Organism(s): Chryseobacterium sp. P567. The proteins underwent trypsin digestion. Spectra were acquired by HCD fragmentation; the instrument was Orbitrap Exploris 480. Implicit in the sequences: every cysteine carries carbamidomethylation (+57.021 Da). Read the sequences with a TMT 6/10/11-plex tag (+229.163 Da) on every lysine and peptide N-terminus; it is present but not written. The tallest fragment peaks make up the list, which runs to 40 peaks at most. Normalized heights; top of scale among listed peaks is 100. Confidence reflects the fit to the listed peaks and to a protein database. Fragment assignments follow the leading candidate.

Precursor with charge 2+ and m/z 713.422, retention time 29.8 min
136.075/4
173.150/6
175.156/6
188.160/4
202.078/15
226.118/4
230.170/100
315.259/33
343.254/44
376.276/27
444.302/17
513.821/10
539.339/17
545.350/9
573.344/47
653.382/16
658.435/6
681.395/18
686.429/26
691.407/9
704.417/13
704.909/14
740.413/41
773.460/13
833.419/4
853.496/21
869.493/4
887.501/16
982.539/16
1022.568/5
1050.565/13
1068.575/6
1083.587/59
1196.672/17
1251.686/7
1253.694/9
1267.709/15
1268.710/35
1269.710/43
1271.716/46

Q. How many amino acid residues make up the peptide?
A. Peptide length = 8 residues.

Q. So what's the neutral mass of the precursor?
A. Neutral mass: 1424.829 Da; formula: (m/z − 1.00728) × 2.

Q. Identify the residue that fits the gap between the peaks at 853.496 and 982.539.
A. The distance between the peaks is 129.043, which fits the residue mass of glutamate (E), 129.043.

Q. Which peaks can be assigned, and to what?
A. y1 +K = 376.276, y2 +Y = 539.339, y3 +N = 653.382, y4 +S = 740.413, y5 +I = 853.496, y6 +E = 982.539, y7 +T = 1083.587, b1 +I = 343.254, b2 +T = 444.302, b3 +E = 573.344, b4 +I = 686.429, b5 +S = 773.460, b6 +N = 887.501, b7 +Y = 1050.565, b6-H2O = 869.493, a1 = 315.259, a3 = 545.350, a4 = 658.435, a7 = 1022.568, p-H2O^2+ = 704.417, p-NH3^2+ = 704.909, Y immonium = 136.075, intact tag = 230.170

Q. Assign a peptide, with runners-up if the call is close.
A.
#1 ITEISNYK [firm]

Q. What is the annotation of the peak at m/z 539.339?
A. That peak, m/z 539.339, is y2: the last 2 residues (YK), charge 1+.